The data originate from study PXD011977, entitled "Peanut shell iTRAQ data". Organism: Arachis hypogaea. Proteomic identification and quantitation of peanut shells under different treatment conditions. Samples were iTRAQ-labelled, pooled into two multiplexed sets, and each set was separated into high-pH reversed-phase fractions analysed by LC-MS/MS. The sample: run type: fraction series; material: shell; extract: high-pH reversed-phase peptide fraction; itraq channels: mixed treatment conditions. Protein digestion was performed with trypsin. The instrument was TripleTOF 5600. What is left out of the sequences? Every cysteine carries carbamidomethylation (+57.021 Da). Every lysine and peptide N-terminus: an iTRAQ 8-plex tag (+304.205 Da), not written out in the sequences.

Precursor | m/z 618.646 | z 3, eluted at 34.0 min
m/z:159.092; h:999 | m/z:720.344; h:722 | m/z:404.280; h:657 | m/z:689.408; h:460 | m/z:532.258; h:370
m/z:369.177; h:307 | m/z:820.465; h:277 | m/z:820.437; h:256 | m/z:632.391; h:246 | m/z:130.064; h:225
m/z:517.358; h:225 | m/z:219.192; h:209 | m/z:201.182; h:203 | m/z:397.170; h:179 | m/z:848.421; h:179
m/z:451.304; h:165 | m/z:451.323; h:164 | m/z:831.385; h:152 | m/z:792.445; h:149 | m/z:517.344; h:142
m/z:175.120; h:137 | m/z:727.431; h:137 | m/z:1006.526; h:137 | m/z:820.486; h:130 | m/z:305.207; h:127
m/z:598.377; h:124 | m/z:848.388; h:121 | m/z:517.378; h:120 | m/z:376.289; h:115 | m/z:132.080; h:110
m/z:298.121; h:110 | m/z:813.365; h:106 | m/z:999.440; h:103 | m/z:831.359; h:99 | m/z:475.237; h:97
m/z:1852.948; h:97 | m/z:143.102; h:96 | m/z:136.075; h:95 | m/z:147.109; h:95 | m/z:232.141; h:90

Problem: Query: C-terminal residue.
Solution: R = arginine.

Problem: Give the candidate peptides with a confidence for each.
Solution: {"VLN(deam)GMWQTSGGWGR": "very strong"}

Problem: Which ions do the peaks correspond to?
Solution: 159.092 imm W, 720.344 y7, 404.280 b1, 689.408 b4, 532.258 y5, 820.465 b5, 632.391 b3, 517.358 b2, 831.385 y8-17, 175.120 y1, 1006.526 b6, 848.388 y8, 376.289 a1, 475.237 y4, 232.141 y2

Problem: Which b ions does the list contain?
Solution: b1, b2, b3, b4, b5 and b6.